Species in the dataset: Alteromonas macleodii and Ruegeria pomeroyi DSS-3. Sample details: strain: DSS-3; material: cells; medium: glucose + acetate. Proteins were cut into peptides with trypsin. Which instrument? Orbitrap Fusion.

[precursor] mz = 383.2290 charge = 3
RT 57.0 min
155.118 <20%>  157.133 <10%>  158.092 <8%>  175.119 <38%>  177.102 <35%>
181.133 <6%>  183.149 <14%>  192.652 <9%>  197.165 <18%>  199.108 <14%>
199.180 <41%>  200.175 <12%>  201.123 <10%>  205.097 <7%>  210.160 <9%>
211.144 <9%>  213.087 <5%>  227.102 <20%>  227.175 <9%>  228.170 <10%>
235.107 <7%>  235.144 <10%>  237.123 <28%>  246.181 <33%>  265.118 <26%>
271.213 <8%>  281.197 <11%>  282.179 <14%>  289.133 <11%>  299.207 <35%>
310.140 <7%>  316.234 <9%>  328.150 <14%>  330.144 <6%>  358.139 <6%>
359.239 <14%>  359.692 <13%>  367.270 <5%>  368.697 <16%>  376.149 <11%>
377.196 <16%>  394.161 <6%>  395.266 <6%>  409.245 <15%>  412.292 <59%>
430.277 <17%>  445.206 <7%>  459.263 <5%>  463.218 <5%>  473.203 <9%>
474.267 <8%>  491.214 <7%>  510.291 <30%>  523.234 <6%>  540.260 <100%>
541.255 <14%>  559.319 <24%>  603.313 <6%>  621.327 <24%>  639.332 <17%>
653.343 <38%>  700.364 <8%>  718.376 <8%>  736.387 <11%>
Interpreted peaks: 246.181 [y(2)], 409.245 [y(3)], 510.291 [y(4)], 639.332 [y(5)], 736.387 [y(6)], 368.697 [y(6)^2], 228.170 [b(2)], 299.207 [b(3)], 412.292 [b(4)], 621.327 [y(5)-H2O], 718.376 [y(6)-H2O], 359.692 [y(6)-H2O^2], 210.160 [b(2)-H2O], 211.144 [b(2)-NH3], 281.197 [b(3)-H2O], 282.179 [b(3)-NH3], 395.266 [b(4)-NH3], 200.175 [a(2)], 271.213 [a(3)], 310.140 [int(PET-H2O)], 328.150 [int(PET)], 376.149 [int(ETY-H2O)], 394.161 [int(ETY)], 491.214 [int(PETY)]
Likeliest peptide: KVAIPETYVK (very high)
Calculated mass: 1146.6649 Da | Error: +0.3 ppm | Matched intensity: 37% | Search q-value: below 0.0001 | Protein: Vitamin B12-dependent ribonucleotide reductase (nrdJ, Q5LRJ1) | Neutral mass: 1146.665 Da